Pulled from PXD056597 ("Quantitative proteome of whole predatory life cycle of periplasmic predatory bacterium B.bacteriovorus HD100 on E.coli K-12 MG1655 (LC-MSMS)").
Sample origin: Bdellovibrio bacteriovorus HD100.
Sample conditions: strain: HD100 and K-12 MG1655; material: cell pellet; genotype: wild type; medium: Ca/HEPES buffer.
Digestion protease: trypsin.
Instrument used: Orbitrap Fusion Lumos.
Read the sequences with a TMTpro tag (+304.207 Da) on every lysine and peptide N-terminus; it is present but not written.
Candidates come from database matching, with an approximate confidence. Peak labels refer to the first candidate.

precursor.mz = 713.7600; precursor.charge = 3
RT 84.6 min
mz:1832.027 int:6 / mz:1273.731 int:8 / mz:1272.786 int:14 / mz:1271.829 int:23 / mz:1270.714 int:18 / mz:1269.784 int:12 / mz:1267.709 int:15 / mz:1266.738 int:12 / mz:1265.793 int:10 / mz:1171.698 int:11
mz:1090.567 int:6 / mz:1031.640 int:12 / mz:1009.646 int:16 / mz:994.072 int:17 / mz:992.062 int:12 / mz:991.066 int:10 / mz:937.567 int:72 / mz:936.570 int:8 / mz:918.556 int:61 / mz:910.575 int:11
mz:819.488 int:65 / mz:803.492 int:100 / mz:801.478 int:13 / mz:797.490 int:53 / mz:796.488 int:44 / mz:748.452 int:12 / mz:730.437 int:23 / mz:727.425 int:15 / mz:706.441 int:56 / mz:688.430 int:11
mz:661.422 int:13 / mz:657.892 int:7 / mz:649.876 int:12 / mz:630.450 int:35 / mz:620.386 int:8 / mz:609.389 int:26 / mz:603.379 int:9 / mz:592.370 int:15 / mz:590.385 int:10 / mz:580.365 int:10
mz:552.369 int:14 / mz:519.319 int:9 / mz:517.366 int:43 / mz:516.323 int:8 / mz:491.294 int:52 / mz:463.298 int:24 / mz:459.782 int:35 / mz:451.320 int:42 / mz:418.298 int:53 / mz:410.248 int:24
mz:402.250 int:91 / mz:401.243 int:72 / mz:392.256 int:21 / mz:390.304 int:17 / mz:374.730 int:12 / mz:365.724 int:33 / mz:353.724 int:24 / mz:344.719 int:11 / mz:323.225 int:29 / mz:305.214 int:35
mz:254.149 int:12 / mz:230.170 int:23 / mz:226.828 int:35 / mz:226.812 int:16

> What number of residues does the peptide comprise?
Residue count: 16.

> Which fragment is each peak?
mz,ion
451.320,y1+
552.369,y2+
609.389,y3+
706.441,y4+
353.724,y4++
803.492,y5+
402.250,y5++
418.298,b1+
590.385,b3+
661.422,b4+
748.452,b5+
819.488,b6+
918.556,b7+
1031.640,b8+
688.430,y4-H2O+
344.719,y4-H2O++
730.437,b5-H2O+
801.478,b6-H2O+
1171.698,b10-H2O+
390.304,a1+
305.214,whole tag

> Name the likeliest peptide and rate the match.
- IATASAVLASFPPGTK, very strong, 99%

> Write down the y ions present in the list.
y1, y2, y3, y4 and y5.

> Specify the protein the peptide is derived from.
D-Ala-D-Ala carboxypeptidase 3 (S13) family (dacB, Q6MIC0), residues 38 to 53.